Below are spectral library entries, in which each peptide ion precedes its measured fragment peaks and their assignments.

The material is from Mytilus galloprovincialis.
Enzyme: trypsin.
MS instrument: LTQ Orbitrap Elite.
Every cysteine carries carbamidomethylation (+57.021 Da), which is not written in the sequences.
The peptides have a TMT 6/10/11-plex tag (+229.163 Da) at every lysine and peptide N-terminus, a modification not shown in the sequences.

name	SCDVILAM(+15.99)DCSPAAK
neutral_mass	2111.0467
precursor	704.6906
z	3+
mass|RelativeIntensity|annotation
138.06|77|
141.10|58|internal-PA-CO
157.10|24|
169.10|34|internal-PA
199.07|26|
217.06|32|
219.08|36|internal-AM(+15.99)
230.17|213|whole tag
253.24|127|
253.25|166|
255.25|227|
255.26|193|
257.26|164|
259.26|159|
259.27|189|
261.27|190|
263.07|110|internal-M(+15.99)D
270.11|23|
272.09|34|
334.11|71|internal-AM(+15.99)D
376.28|182|y1
378.75|22|
447.31|260|y2
518.35|254|y3
545.30|40|
592.26|999|b3
615.40|578|y4
637.37|25|
654.97|25|
659.49|23|
663.33|58|a4
682.88|27|
691.33|862|b4
702.43|132|y5
736.73|28|
753.44|27|
776.42|115|a5
789.39|26|
803.41|34|
804.41|776|b5
832.99|25|
841.49|32|
862.46|35|y6
873.50|35|
917.50|368|b6
978.49|27|
988.53|42|b7
993.52|31|
1028.56|27|
1060.53|32|y8-CH4SO
1116.46|35|
1153.94|29|
1258.13|27|
1260.33|33|
1271.05|30|
1323.35|28|
1355.03|56|
1391.65|30|
1432.78|38|
1493.38|45|
1539.48|32|
1563.64|34|
1655.63|37|
1897.21|38|
Probability correct: 99%

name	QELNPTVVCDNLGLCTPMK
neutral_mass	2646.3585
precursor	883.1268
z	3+
mass|RelativeIntensity|annotation
120.08|120|
133.04|121|immonium C(cam)
171.11|100|
175.12|192|
181.10|182|
199.11|62|
230.08|55|
230.17|836|whole tag
246.16|80|
248.18|79|
253.24|453|
253.25|512|
255.25|653|
255.26|372|
257.25|425|
259.26|355|
259.27|371|
260.11|57|
261.27|421|
276.07|124|
301.19|86|
337.28|53|
343.25|123|
358.23|70|b1
376.28|247|y1
390.11|64|internal-CDN
455.26|61|
458.28|185|
487.27|261|b2
493.54|52|
546.12|63|
600.35|367|b3
604.37|440|y3
658.28|67|
674.24|56|
690.15|53|
705.42|126|y4
714.40|999|b4
751.71|55|
756.42|224|
770.46|111|
772.39|61|
850.05|66|
865.45|104|y5
865.70|53|
894.49|187|b6-H2O
912.49|339|b6
926.53|56|
937.10|63|
994.55|61|b7-NH3
1011.57|298|b7
1035.55|107|y7
1057.70|55|
1110.63|116|b8
1147.24|60|
1312.25|74|
1314.04|76|
1465.72|69|
1472.10|82|
1507.17|73|
1550.13|97|
1623.29|78|
1744.52|72|
1918.70|88|
Probability correct: 99%

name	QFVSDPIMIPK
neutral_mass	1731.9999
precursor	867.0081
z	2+
mass|RelativeIntensity|annotation
120.08|39|immonium F
173.15|64|
183.15|134|internal-PI-CO
186.15|66|
188.16|73|
197.13|33|
201.10|26|
211.14|202|internal-PI
217.14|31|
219.15|36|
230.17|845|whole tag
247.20|70|
253.24|608|
253.25|482|
255.25|880|
255.26|519|
257.27|395|
259.27|632|
294.18|27|
300.12|56|internal-SDP
315.20|31|
317.20|31|
326.17|35|internal-DPI
330.23|273|a1
330.27|30|
342.18|171|internal-PIM
351.31|62|
358.23|490|b1
376.28|192|y1
385.21|26|
388.24|29|
413.20|41|internal-SDPI
449.20|28|internal-FVSD
473.33|999|y2
477.30|140|a2
505.30|527|b2
530.31|55|
544.24|40|
576.37|61|a3
586.41|53|y3
604.37|212|b3
631.39|44|
635.42|43|
691.40|132|b4
717.46|96|y4
734.44|69|
788.41|41|b5-H2O
789.40|35|b5-NH3
806.42|892|b5
901.57|26|
903.47|121|b6
915.95|28|
927.58|75|y6
946.50|55|
988.57|124|a7
1016.56|242|b7
1119.60|27|a8
1147.60|87|b8
1260.66|30|
1324.30|26|
1342.25|25|
1344.17|25|
1367.77|30|
1462.31|31|
Probability correct: 99%